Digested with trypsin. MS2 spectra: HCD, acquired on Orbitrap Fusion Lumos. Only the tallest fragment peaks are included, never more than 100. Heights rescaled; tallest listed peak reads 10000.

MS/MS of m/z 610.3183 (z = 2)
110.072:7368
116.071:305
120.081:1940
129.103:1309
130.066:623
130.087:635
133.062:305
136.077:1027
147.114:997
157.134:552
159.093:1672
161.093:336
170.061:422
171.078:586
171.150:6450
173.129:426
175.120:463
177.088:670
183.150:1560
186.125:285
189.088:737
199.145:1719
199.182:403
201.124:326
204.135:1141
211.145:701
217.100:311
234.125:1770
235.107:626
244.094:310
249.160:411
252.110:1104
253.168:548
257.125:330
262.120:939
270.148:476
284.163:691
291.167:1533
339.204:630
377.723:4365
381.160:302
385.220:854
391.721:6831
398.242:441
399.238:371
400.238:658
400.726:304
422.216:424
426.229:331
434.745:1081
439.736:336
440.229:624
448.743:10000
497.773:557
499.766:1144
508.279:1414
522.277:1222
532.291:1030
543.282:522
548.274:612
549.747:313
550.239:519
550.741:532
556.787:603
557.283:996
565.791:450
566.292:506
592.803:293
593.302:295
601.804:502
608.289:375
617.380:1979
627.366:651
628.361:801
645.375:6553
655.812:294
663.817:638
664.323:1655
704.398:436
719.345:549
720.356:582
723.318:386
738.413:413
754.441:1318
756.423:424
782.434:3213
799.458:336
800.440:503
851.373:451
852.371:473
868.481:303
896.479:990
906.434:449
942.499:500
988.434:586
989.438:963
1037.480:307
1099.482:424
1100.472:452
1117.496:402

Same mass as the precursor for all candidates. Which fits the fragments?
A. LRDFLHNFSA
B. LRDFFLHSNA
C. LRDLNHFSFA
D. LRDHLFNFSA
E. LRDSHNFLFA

Final answer: A, LRDFLHNFSA. b and y ions matched to peaks: 10 for A, 3 for B, 5 for C, 8 for D and 2 for E.

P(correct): 0.99
Assignments: 448.743 [b7(2+)], 110.072 [immonium H], 391.721 [b6(2+)], 645.375 [b5], 782.434 [b6], 617.380 [a5], 120.081 [immonium F], 234.125 [int. NF-28], 754.441 [a6], 522.277 [b8(2+)], 252.110 [int. HN], 532.291 [b4], 557.283 [b9-17(2+)], 896.479 [b7], 262.120 [int. NF], 385.220 [b3], 177.088 [y2], 627.366 [b5-18], 235.107 [int. FS], 440.229 [b7-17(2+)], 556.787 [b9-18(2+)], 253.168 [b2-17], 566.292 [b9(2+) 13C], 601.804 [parent-17(2+)], 565.791 [b9(2+)], 439.736 [b7-18(2+)], 217.100 [int. FS-18], 868.481 [a7]